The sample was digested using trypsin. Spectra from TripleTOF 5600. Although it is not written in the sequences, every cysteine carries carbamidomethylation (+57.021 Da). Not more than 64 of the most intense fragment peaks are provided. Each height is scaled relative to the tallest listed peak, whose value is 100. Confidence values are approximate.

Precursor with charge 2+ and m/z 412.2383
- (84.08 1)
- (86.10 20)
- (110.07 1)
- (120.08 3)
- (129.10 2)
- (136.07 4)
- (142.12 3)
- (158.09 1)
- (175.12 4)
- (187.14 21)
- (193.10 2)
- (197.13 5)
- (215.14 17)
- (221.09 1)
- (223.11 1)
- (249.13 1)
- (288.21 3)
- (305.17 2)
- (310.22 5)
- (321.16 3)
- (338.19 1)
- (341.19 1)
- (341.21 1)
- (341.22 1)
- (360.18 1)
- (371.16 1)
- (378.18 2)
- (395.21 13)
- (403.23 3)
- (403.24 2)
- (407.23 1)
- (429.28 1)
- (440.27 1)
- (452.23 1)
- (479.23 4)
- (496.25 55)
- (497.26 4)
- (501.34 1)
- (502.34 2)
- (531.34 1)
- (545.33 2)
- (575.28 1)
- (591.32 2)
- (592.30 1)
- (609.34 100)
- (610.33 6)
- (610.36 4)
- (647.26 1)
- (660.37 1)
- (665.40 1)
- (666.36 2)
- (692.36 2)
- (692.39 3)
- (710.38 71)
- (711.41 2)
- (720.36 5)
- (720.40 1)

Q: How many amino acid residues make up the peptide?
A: The peptide is 7 residues long.

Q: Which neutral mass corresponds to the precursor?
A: In daltons, 822.462, from (m/z − 1.00728) × 2.

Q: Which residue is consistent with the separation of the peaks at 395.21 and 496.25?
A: The spacing of 101.04 matches threonine (T), whose residue mass is 101.05.

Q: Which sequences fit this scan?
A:
* ITITGYR (0.99)

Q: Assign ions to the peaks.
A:
86.10 → immonium L/I
136.07 → immonium Y
158.09 → y1-NH3
175.12 → y1
187.14 → a2
193.10 → GY-CO internal
197.13 → b2-H2O
215.14 → b2
221.09 → GY internal
305.17 → y5 2+
310.22 → b3-H2O
321.16 → y2-NH3
338.19 → y2
378.18 → y3-NH3
395.21 → y3
403.23 → precursor-H2O 2+
429.28 → b4
479.23 → y4-NH3
496.25 → y4
591.32 → y5-H2O
592.30 → y5-NH3
609.34 → y5
692.39 → y6-H2O
710.38 → y6

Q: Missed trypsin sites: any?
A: No.

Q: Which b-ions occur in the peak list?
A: b2 and b4.

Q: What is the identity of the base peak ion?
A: m/z 609.34 is labelled y5, which refers to the last 5 residues (ITGYR), charge 1+.